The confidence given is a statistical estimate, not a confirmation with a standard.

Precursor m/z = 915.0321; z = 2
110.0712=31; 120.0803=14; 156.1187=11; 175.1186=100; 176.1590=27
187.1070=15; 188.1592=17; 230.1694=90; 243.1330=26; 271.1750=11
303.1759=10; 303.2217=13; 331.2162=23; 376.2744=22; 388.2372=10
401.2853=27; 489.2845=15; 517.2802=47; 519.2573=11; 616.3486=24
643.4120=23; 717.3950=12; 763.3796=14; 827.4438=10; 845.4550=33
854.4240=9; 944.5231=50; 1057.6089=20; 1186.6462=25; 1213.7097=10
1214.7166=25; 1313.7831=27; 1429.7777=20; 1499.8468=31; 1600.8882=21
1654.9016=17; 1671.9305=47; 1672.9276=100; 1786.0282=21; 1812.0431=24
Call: [TMT6plex]-TGEVTQVLEIELIR (99%)
Modifications: a TMT 6/10/11-plex tag on the N-terminus; Molecular formula: C78[13C]4H142N19[15N]O26; Monoisotopic mass: 1828.0509 Da; Precursor mass error: -0.7 ppm; Explained intensity: 53%; Cleavages seen: 11 of 13; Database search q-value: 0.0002; Protein match: Uncharacterized protein (NEMVEDRAFT_v1g20232, A7S157); Position in protein: 1043-1056; Taxon: Nematostella vectensis; Observed mass: 1828.050 Da
Fragment assignments: 175.1186: y1, 401.2853: y3, 643.4120: y5, 1213.7097: y10, 331.2162: b1, 388.2372: b2, 517.2802: b3, 616.3486: b4, 717.3950: b5, 845.4550: b6, 944.5231: b7, 1057.6089: b8, 1186.6462: b9, 271.1750: y2-NH3, 827.4438: b6-H2O, 303.2217: a1, 489.2845: a3, 243.1330: LE internal, 230.1694: intact tag

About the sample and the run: The biological material was derived from Nematostella vectensis. The sample: material: decellularized mesoglea (extracellular matrix). Enzymatic digestion was performed using trypsin. Instrument of acquisition: Q Exactive.